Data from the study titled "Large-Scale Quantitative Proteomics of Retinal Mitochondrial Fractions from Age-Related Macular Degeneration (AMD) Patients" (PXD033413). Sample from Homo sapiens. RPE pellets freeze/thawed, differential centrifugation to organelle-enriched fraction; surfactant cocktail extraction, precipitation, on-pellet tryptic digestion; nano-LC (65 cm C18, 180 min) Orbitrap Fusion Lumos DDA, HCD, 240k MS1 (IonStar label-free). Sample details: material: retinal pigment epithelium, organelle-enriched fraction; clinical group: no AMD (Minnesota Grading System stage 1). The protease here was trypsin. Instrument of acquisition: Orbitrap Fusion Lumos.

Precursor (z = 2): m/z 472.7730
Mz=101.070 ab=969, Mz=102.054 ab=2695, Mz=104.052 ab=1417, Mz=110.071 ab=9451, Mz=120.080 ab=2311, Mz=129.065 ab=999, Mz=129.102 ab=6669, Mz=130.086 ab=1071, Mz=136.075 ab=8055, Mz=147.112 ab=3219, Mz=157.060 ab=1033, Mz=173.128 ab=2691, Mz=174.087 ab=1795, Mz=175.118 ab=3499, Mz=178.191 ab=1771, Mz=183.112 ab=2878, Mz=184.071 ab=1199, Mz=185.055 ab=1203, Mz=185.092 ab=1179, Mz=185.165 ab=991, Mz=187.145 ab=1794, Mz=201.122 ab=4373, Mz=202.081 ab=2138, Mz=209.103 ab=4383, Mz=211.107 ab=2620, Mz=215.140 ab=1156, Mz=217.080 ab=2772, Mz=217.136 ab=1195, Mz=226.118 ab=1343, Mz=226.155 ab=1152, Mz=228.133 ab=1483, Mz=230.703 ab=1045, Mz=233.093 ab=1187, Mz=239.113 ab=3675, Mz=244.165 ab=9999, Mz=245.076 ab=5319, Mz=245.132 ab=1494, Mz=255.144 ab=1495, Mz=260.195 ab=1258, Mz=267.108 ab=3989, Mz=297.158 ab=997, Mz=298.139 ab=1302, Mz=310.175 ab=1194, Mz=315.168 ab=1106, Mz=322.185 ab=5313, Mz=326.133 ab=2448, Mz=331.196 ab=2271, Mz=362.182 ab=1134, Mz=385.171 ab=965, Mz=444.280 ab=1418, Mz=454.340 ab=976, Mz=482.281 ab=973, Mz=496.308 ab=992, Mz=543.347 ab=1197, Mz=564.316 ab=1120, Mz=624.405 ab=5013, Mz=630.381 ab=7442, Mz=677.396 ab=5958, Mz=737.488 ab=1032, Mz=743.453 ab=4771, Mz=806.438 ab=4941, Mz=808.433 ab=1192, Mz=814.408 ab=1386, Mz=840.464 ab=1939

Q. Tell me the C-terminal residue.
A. Lysine, K.

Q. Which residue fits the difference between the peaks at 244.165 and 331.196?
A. The residue matching the gap of 87.031 is serine (S), residue mass 87.032.

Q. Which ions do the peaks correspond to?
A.
147.112: y1 +K
244.165: y2 +P
331.196: y3 +S
444.280: y4 +L
543.347: y5 +V
630.381: y6 +S
202.081: b2 +NS
315.168: b3 +L
129.102: y1-H2O
130.086: y1-NH3
226.155: y2-H2O
184.071: b2-H2O
185.055: b2-NH3
297.158: b3-H2O
298.139: b3-NH3
385.171: b4-NH3
174.087: a2

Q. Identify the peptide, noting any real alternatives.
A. NSLSVLSPK
Chance of being right: 0.99